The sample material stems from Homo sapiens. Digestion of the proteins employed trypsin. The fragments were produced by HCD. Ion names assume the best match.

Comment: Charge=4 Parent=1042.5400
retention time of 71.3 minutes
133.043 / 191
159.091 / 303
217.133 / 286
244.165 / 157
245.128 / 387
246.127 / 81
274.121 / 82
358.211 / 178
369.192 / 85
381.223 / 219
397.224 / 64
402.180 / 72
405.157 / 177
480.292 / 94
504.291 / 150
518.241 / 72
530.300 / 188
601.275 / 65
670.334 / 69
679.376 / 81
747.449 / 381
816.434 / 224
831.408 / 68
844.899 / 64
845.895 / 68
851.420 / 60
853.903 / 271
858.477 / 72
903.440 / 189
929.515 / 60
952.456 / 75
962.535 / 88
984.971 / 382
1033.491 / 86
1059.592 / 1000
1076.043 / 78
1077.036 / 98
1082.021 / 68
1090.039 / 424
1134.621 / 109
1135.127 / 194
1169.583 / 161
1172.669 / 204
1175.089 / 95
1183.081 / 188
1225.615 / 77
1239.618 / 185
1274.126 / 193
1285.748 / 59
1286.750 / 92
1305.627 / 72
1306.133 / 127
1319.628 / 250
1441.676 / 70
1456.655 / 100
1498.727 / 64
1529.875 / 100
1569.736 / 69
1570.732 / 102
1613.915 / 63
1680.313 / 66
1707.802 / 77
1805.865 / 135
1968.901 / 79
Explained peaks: {"244.17": "y2", "381.22": "y3", "480.29": "y4", "747.45": "y7", "962.54": "y9", "1059.59": "y10", "530.30": "y10^2+", "1172.67": "y11", "1285.75": "y12", "1529.88": "y14", "274.12": "b2", "402.18": "b3", "601.28": "b5", "851.42": "b7", "952.46": "b8", "1456.66": "b12", "1569.74": "b13", "853.90": "b14^2+", "1805.87": "b15", "903.44": "b15^2+", "984.97": "b16^2+", "1033.49": "b17^2+", "1090.04": "b18^2+", "1183.08": "b19^2+", "1239.62": "b20^2+", "1319.63": "b21^2+", "1441.68": "b23^2+", "858.48": "y8-NH3", "844.90": "b14-H2O^2+", "133.04": "a1", "246.13": "a2", "217.13": "int(PF-CO)", "245.13": "int(PF)", "358.21": "int(PFI)", "397.22": "int(PIW)", "405.16": "int(C(cam)PF)", "504.29": "int(PGLVH)", "518.24": "int(LC(cam)PF)", "670.33": "int(PIWLC(cam))", "159.09": "imm. W", "1286.75": "y12 isotope", "1570.73": "b13 isotope"}
Best candidate: C(cam)LQQALHTFQNDIHVYPIWLC(cam)PFILPSQPGLVHPK [confident, 99%]
Mods: carbamidomethylation on C1 and carbamidomethylation on C21
Chemical formula: C195H292N50O48S2
Error: -1.9 ppm
Matched intensity: 77%
Backbone bonds with an ion: 23 of 34
Protein: Delta(24)-sterol reductase (DHCR24, Q15392)
Position in protein: 393-427